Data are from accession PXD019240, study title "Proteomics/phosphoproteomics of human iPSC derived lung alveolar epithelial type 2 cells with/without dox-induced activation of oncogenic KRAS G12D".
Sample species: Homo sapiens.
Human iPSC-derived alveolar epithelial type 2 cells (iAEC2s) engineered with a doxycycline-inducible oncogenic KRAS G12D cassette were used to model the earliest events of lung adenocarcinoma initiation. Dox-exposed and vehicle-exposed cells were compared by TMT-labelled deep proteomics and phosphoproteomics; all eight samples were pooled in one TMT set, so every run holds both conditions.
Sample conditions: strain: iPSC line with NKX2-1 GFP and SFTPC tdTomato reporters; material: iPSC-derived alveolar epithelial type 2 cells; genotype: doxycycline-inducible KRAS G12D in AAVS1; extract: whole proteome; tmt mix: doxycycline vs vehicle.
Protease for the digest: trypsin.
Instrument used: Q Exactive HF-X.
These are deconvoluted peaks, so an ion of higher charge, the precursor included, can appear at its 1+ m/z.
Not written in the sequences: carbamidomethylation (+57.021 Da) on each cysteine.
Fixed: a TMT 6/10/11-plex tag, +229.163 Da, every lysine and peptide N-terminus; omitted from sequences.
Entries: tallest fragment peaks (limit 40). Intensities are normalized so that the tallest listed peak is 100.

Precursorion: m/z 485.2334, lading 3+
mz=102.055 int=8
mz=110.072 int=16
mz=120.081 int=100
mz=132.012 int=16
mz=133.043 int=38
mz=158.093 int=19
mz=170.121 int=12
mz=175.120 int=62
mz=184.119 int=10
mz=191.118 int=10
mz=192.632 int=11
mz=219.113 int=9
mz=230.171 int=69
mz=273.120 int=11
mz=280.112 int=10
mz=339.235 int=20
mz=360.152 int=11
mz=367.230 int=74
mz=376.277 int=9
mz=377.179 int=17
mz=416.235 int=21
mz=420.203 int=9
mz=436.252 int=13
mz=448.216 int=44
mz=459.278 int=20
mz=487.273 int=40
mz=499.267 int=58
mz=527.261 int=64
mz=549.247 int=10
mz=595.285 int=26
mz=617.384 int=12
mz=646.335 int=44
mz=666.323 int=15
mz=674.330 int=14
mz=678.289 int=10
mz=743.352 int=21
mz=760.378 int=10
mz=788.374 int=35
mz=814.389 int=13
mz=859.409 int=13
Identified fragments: 175.120 [y_1]; 377.179 [y_3]; 448.216 [y_4]; 595.285 [y_5]; 666.323 [y_6]; 367.230 [b_1]; 184.119 [b_1²⁺]; 527.261 [b_2]; 674.330 [b_3]; 788.374 [b_4]; 859.409 [b_5]; 158.093 [y_1-NH3]; 273.120 [y_2-NH3]; 360.152 [y_3-NH3]; 339.235 [a_1]; 499.267 [a_2]; 646.335 [a_3]; 760.378 [a_4]; 191.118 [AF-CO internal]; 219.113 [AF internal]; 110.072 [Imm-H]; 120.081 [Imm-F]; 133.043 [Imm-C(cam)]; 230.171 [whole tag]
Proposed peptide: HCFNAFASDR
Est. probability: 0.99
Lower-ranked matches: none in contention
Modifications: only the fixed ones
Formula: C60[13C]4H93N18[15N]O18S
Calculated mass: 1452.6771 Da
Explained intensity: 77%
Cleavages seen: 8 of 9
Neutral mass: 1452.678 Da
Residues whose order the peaks leave open: S8-D9